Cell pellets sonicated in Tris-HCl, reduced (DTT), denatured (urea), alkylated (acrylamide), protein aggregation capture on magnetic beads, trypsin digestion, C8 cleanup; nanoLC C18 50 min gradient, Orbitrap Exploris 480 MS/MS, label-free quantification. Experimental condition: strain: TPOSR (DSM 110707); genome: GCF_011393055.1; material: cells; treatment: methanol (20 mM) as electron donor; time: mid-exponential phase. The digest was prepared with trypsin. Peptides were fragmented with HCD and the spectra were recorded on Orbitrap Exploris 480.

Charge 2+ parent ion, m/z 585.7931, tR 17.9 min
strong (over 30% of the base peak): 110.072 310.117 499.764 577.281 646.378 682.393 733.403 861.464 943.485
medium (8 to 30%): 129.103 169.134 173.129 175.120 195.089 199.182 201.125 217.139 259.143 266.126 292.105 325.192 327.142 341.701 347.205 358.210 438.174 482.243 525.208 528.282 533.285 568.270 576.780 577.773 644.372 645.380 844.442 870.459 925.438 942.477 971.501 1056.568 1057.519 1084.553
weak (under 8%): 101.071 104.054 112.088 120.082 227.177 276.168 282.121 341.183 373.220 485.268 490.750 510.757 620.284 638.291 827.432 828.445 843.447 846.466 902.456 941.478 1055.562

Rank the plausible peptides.
DGHQSLWATR, fairly confident, 90%

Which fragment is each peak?
733.403 y6+ | 861.464 y7+ | 110.072 imm(H) | 499.764 y8++ | 310.117 b3+ | 577.281 precursor-NH3++ | 533.285 y4+ | 438.174 b4+ | 175.120 y1+ | 173.129 int. SL-CO | 844.442 y7-NH3+ | 576.780 precursor-H2O++ | 347.205 y3+ | 292.105 b3-H2O+ | 266.126 int. HQ | 525.208 b5+ | 201.125 int. SL | 259.143 y2-NH3+ | 195.089 int. GH | 620.284 b6-H2O+ | 843.447 y7-H2O+ | 282.121 a3+ | 638.291 b6+ | 276.168 y2+ | 101.071 imm(Q) | 112.088 imm(R-NH3)

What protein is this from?
Acetyl-CoA carboxylase biotin carboxyl carrier protein (accB, A0A6N7IPW7, Desulfofundulus thermobenzoicus), residues 14 to 23; number of other genes with the same peptide: 1.

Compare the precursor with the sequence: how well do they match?
Error in ppm: +11.8 (calculated m/z 585.7862).